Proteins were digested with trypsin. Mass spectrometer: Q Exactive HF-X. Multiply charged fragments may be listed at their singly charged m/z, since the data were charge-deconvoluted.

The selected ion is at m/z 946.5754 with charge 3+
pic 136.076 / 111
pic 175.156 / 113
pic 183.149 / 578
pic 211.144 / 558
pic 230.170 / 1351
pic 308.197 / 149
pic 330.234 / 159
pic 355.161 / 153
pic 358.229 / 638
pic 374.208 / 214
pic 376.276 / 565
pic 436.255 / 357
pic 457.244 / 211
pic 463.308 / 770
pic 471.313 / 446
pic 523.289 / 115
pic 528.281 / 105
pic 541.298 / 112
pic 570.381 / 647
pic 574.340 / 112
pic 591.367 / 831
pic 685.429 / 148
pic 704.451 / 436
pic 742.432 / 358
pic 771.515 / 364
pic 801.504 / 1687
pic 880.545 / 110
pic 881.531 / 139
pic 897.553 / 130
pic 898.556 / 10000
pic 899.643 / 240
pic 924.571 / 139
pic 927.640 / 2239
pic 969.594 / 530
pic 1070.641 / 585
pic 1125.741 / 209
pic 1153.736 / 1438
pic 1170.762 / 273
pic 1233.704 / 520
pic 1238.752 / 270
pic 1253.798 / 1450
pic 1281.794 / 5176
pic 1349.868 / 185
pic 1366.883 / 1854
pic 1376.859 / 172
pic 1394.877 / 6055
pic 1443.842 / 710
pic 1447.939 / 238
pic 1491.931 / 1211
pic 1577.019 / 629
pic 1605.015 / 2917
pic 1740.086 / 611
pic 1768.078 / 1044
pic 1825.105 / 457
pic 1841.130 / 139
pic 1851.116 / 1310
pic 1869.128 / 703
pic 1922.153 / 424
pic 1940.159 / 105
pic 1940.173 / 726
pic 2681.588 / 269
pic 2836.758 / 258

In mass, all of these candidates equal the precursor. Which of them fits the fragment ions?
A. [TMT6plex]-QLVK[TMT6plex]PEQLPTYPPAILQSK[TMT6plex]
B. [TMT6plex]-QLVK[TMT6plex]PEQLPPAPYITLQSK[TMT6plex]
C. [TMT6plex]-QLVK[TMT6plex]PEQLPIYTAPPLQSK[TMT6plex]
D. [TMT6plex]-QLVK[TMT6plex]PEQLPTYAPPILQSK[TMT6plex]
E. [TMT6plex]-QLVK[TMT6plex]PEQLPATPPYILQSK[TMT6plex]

Answer: C
How many b and y ions match? 13 for A, 13 for B, 22 for C, 13 for D and 13 for E.

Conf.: 0.99
Annotated peaks:
mz,ion
376.276,y1
463.308,y2
591.367,y3
704.451,y4
801.504,y5
898.556,y6
969.594,y7
1070.641,y8
1233.704,y9
1443.842,y11
358.229,b1
471.313,b2
570.381,b3
927.640,b4
1153.736,b6
1281.794,b7
1394.877,b8
1491.931,b9
1605.015,b10
1768.078,b11
1869.128,b12
1940.159,b13
574.340,y3-NH3
880.545,y6-H2O
881.531,y6-NH3
1376.859,b8-H2O
1851.116,b12-H2O
1922.153,b13-H2O
330.234,a1
899.643,a4
1125.741,a6
1253.798,a7
1366.883,a8
1577.019,a10
1740.086,a11
1841.130,a12
183.149,internal LP-CO
211.144,internal LP
308.197,internal PPL
355.161,internal PEQ
374.208,internal PIY
436.255,internal PPLQ
523.289,internal PPLQS
136.076,immonium Y
230.170,cleaved tag